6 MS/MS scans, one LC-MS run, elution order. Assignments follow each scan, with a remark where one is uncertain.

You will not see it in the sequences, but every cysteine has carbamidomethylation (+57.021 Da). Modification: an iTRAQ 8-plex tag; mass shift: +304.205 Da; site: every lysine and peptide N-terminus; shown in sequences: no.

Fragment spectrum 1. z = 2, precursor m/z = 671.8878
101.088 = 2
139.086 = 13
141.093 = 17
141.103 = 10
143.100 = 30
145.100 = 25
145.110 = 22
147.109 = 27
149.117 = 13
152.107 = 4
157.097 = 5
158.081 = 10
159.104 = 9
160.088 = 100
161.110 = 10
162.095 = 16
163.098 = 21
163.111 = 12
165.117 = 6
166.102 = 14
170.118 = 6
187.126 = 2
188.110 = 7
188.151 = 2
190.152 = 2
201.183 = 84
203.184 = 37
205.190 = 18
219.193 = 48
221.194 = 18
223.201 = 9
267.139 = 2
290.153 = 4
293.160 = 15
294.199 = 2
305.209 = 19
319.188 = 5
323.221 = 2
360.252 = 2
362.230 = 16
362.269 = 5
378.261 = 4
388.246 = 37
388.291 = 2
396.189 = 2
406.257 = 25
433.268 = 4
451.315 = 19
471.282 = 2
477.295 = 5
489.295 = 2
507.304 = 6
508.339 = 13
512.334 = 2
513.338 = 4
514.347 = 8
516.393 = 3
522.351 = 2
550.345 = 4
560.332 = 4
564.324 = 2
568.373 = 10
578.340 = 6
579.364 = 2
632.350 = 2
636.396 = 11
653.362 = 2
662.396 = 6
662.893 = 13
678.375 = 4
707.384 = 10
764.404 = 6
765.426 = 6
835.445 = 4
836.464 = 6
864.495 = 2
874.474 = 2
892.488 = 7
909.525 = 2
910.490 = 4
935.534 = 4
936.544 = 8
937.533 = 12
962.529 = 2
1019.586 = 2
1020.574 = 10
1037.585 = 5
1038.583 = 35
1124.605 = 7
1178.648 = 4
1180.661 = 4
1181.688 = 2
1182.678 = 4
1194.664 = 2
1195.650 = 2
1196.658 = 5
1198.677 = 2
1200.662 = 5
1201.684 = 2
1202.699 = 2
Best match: TTAEGAGK - 0.90
Explained intensity: 16%
Fragment ions: b1 (406.257); y1 (451.315); tag ion (305.209); precursor-18(2+) (662.893); y2 (508.339); y7 (937.533); y4 (636.396); b4 (707.384); b5 (764.404); y6 (836.464); y5 (765.426); b3 (578.340); b2 (507.304); a1 (378.261); b6 (835.445); a3 (550.345); b3-18 (560.332); b2-18 (489.295); y3 (579.364)

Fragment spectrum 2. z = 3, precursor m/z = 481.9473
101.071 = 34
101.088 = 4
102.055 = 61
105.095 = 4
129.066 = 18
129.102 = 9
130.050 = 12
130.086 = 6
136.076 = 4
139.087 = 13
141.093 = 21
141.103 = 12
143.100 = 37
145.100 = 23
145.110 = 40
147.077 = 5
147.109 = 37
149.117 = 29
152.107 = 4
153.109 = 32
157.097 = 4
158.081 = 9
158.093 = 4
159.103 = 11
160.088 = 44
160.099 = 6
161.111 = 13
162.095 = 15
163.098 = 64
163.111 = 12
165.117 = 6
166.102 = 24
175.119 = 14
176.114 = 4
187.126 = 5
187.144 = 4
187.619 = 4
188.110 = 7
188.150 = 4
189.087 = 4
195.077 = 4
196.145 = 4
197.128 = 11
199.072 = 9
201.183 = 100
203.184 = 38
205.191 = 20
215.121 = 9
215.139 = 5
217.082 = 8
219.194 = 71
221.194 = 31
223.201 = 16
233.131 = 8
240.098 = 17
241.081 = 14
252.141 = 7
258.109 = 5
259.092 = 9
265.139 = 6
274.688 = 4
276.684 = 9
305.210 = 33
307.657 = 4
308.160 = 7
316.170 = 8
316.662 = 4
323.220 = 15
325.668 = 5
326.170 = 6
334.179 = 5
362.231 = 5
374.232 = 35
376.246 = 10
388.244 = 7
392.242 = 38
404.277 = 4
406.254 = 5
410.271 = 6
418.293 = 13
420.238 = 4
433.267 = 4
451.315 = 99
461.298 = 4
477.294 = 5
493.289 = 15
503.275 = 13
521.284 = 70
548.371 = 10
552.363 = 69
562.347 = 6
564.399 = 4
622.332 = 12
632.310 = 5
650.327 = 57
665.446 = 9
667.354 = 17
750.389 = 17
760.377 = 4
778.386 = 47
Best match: SEEQLTK as its M+1 isotope - 0.99
Explained intensity: 34%
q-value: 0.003
Fragment ions: y1 (451.315); b2 (521.284); y2 (552.363); immonium E (102.055); b3 (650.327); b4 (778.386); b1 (392.242); immonium Q (101.071); tag ion (305.210); a4 (750.389); a2 (493.289); b2-18 (503.275); a3 (622.332); y2(2+) (276.684); y3 (665.446); b3-18 (632.310); b4-18 (760.377)

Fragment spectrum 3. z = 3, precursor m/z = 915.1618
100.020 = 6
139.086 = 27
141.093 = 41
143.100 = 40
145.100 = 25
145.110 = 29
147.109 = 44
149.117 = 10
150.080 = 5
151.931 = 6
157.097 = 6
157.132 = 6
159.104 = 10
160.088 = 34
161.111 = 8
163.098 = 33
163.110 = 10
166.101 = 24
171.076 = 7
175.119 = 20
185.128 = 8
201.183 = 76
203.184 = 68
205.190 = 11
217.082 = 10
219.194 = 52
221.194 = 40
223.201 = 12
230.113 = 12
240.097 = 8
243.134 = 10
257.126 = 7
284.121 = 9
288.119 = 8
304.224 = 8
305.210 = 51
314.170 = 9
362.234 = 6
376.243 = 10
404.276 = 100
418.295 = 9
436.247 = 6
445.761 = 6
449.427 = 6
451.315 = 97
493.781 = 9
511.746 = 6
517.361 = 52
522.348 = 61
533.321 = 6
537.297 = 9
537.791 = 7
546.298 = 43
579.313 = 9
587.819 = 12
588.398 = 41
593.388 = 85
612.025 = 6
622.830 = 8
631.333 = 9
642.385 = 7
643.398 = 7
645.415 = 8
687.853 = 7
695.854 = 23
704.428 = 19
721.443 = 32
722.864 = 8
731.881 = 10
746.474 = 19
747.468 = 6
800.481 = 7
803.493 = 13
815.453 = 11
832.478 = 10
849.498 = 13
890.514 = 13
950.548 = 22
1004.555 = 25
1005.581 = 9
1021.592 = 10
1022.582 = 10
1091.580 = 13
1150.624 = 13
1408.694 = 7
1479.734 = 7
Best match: VIAGTGSNSTSEAIEATQQAAK as its M+1 isotope - 0.99
Explained intensity: 41%
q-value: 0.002
Fragment ions: b1 (404.276); y1 (451.315); y3 (593.388); y2 (522.348); b2 (517.361); tag ion (305.210); b3 (588.398); y4 (721.443); b8 (1004.555); y6 (950.548); b5 (746.474); y5 (849.498); b6 (803.493); b7 (890.514); b9 (1091.580); y8 (1150.624); AGT internal (230.113); y5-17 (832.478); y7 (1021.592); EAI internal (314.170); b4 (645.415); b13 (1479.734); b12 (1408.694)

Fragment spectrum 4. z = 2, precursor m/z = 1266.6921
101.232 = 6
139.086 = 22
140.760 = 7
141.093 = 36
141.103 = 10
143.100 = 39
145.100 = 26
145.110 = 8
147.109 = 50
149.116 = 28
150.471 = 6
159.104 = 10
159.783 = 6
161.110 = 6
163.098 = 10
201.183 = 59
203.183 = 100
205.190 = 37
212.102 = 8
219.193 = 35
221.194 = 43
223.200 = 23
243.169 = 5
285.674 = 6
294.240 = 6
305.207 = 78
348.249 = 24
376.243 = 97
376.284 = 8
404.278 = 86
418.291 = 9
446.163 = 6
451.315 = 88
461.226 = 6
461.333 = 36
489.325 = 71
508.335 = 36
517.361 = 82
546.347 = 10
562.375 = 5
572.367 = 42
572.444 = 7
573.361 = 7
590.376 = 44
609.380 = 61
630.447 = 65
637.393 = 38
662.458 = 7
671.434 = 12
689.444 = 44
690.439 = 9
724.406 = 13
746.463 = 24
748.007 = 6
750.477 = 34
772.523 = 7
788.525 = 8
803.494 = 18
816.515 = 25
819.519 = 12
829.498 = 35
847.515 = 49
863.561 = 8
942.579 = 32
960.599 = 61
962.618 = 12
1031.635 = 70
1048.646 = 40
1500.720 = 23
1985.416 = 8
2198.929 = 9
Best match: ALTVGTIAPNFTTTDDTGK as its M+1 isotope - 0.99
Explained intensity: 43%
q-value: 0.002
Fragment ions: b1 (376.243); y1 (451.315); b2 (489.325); b8 (1031.635); b7 (960.599); y3 (609.380); b6 (847.515); b3 (590.376); b4 (689.444); b3-18 (572.367); a2 (461.333); y2 (508.335); b6-18 (829.498); b7-18 (942.579); a1 (348.249); b5 (746.463); y11 (1500.720); y4 (724.406); a6 (819.519); b4-18 (671.434); PN internal (212.102); a3 (562.375)

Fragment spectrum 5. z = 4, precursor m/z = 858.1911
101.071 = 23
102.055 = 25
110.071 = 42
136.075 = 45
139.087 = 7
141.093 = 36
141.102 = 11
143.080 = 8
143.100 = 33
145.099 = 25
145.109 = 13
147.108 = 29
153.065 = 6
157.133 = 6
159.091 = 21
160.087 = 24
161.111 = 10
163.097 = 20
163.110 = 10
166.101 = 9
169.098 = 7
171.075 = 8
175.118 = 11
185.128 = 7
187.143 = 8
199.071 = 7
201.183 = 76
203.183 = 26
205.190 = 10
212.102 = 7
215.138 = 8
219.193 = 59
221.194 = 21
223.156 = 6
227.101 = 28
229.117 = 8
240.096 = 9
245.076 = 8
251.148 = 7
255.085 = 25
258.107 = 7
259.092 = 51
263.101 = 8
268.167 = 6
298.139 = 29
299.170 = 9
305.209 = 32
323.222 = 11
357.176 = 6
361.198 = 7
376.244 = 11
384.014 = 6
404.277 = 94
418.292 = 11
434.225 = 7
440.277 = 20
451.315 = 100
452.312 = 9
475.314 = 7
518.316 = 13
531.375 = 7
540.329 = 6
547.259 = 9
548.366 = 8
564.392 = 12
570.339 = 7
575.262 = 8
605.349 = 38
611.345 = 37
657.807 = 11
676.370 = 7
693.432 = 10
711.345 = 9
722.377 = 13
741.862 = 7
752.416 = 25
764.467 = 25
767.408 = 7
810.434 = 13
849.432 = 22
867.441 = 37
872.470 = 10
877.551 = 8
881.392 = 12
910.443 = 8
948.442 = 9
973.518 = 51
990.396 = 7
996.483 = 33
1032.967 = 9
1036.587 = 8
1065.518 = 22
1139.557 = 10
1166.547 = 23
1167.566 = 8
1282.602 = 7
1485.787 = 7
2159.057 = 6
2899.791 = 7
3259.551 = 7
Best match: VSNFDESTINADDTLHLVQTLAQCK as its M+2 isotope - 0.50; VSNFDESTIN(+0.98)ADDTLHLVQTLAQCK as its M+1 isotope - 0.30; VSNFDESTINADDTLHLVQ(+0.98)TLAQCK as its M+1 isotope - 0.05
Fragment ions under the best match: y1 (451.315); b1 (404.277); y14(2+) (973.518); immonium H (110.071); b3 (605.349); b5 (867.441); y2 (611.345); b6 (996.483); tag ion (305.209); immonium E (102.055); b4 (752.416); immonium Q (101.071); b8-18 (1166.547); b5-18 (849.432); y4 (810.434); y3-17 (722.377); INA internal (299.170)

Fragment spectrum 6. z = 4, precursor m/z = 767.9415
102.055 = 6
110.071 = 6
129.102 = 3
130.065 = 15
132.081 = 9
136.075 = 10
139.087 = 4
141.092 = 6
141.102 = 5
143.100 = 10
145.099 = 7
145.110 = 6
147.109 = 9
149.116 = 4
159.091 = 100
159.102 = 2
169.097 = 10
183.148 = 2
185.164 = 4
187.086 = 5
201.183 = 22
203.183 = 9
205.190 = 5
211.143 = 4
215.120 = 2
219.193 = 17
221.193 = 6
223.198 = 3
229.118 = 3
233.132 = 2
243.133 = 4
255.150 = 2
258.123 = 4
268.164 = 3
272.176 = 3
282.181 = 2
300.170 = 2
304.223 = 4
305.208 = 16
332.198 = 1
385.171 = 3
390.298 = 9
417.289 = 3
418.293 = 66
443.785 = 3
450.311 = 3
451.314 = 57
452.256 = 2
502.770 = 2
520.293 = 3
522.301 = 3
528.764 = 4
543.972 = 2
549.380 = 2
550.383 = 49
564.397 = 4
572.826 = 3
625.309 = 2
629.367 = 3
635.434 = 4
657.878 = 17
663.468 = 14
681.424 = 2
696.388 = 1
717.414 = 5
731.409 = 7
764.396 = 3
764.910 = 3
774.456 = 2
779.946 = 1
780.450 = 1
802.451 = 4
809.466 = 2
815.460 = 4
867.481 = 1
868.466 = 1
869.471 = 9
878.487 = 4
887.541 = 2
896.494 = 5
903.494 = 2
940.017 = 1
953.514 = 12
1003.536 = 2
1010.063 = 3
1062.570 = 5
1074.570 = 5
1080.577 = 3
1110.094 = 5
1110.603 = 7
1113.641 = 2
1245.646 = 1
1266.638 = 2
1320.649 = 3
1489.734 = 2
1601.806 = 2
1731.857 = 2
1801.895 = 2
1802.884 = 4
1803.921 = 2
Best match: IPTADTPLYNHPLPAIEAWLVK as its M+1 isotope - 0.99
Explained intensity: 58%
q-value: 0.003
Fragment ions: immonium W (159.091); b1 (418.293); y1 (451.314); y2 (550.383); tag ion (305.208); y3 (663.468); b15(2+) (953.514); immonium Y (136.075); PA internal (169.097); a1 (390.298); b13(2+) (869.471); b18(2+) iso1 (1110.603); immonium H (110.071); immonium E (102.055); b17(2+) (1074.570); PA-28 internal (141.102); b18(2+) (1110.094); IE internal (243.133); b5 (802.451); AW internal (258.123); PL internal (211.143); PTAD internal (385.171); b16(2+) (1010.063); b11(2+) (764.396); PL-28 internal (183.148); WL internal (300.170); LPA internal (282.181); b6 (903.494); b8 (1113.641); a5 (774.456)

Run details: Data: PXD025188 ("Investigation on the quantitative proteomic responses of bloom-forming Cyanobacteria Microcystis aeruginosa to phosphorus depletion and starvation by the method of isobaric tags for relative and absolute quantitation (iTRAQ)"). Organism of origin: Microcystis aeruginosa. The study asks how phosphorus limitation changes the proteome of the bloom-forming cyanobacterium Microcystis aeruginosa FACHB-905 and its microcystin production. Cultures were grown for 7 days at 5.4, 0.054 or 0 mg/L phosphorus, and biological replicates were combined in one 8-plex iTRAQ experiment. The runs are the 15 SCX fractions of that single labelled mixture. Proteolytic enzyme: trypsin. Note that the data were acquired on Q Exactive HF with HCD fragmentation.